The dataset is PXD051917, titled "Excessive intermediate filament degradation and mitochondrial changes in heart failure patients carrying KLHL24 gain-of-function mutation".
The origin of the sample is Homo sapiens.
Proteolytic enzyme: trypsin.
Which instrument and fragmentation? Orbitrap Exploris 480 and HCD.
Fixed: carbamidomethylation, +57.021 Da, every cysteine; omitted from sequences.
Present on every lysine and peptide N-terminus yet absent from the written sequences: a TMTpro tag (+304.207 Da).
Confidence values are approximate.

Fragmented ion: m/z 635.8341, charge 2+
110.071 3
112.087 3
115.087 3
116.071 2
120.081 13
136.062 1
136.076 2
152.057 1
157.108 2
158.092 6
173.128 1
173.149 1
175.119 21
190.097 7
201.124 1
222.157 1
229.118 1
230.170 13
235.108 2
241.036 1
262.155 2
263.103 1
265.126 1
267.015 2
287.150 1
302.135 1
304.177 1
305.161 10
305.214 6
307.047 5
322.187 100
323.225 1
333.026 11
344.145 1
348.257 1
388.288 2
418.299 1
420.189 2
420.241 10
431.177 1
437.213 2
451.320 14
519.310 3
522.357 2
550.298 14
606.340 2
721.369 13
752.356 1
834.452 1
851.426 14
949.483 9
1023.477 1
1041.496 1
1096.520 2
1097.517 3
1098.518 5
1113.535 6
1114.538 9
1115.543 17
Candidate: DVSDLDFR, 99%
PTMs: only the fixed ones; Mass error: +0.8 ppm; Bonds covered: 7 of 7; From protein: RNA-binding protein 6 (RBM6, P78332); Protein's organism: Homo sapiens
Fragment annotation: y1 175.119, y2 322.187, y3 437.213, y4 550.298, y6 752.356, y7 851.426, b1 420.241, b2 519.310, b3 606.340, b4 721.369, b5 834.452, b6 949.483, y1-H2O 157.108, y1-NH3 158.092, y2-H2O 304.177, y2-NH3 305.161, y3-NH3 420.189, int DL-CO 201.124, int DL 229.118, int DF-CO 235.108, int DF 263.103, int VSD 302.135, int DLD 344.145, int SDLD 431.177, immonium R-NH3 112.087, immonium F 120.081, cleaved tag 305.214